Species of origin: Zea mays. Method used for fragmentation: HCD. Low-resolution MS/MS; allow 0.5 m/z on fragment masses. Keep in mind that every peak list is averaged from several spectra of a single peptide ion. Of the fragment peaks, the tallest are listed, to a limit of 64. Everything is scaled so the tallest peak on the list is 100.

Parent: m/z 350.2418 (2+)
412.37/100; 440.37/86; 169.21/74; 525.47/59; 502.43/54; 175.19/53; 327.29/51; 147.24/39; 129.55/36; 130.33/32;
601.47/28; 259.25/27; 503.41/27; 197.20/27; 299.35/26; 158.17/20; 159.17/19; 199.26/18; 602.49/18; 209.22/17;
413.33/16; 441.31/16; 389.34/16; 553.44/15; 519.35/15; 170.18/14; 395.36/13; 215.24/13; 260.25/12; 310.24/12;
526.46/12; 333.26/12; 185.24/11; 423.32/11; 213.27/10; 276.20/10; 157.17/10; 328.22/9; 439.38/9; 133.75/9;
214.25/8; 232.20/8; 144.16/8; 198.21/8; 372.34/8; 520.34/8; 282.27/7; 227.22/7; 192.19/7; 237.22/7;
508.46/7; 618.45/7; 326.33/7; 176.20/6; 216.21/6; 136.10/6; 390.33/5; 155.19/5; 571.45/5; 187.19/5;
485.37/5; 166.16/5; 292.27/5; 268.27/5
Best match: GIVGILK - 0.85; other - 0.15
PTMs: none
Calculated monoisotopic mass: 698.4691 Da
Share of listed intensity explained: 17%
Bond coverage: 3 of 6
Order taken from the database: G1-G4
Ion assignments: 147.24 y1; 327.29 b4; 440.37 b5; 441.31 b5 iso1; 553.44 b6